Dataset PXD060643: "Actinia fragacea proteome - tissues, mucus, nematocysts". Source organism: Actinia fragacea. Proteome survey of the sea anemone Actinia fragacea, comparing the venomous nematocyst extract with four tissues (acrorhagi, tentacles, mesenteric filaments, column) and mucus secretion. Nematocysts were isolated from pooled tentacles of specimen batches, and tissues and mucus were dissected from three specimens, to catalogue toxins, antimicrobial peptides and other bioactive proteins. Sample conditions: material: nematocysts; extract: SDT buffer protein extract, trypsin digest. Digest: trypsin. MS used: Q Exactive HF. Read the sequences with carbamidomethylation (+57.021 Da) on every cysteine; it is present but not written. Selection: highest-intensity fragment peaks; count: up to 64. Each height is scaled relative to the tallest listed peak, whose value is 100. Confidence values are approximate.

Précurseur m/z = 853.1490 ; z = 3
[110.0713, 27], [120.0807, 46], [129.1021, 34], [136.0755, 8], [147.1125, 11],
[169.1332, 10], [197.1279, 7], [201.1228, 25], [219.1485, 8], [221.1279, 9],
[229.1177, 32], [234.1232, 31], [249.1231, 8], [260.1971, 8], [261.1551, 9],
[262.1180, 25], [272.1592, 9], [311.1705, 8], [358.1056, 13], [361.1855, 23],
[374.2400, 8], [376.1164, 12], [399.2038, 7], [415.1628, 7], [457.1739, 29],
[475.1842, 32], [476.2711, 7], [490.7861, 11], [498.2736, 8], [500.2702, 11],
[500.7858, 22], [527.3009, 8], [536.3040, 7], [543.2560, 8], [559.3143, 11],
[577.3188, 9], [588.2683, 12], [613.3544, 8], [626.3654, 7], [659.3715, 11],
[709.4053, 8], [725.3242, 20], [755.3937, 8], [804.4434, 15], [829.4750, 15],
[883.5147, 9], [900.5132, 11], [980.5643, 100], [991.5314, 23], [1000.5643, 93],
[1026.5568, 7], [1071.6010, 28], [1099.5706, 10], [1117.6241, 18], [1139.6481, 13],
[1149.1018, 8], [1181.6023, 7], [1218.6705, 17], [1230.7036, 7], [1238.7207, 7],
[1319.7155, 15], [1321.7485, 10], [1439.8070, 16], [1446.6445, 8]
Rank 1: VETGILKPGMLVTFAPVNLTTEVK
Confidence in the match: very high, 99%
PTMs: none | Monoisotopic mass: 2556.4237 Da | Intensity explained: 43% | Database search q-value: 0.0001 | From protein: Elongation factor 1-alpha (LOC116294151, A0A6P8HMH9) | Protein positions: 276-299 | Observed mass: 2556.425 Da | Order not fixed by the main ion series: V1-E2, T3-I5, K7-M10, P16-V17, N18-L19, T21-V23
Explained peaks:
1000.5643 → y_9
120.0807 → Imm-F
129.1021 → y_1-H2O
229.1177 → b_2
1071.6010 → y_10
201.1228 → a_2
500.7858 → y_9++
1218.6705 → y_11
804.4434 → y_7
1319.7155 → y_12
1139.6481 → b_11
147.1125 → y_1
500.2702 → b_5
1321.7485 → b_13-H2O
577.3188 → y_5
272.1592 → TGI internal
498.2736 → PGMLV internal
527.3009 → y_10-H2O++
311.1705 → PVN internal
613.3544 → b_6
476.2711 → y_4
1026.5568 → b_10
399.2038 → PGML internal
1238.7207 → b_12
536.3040 → y_10++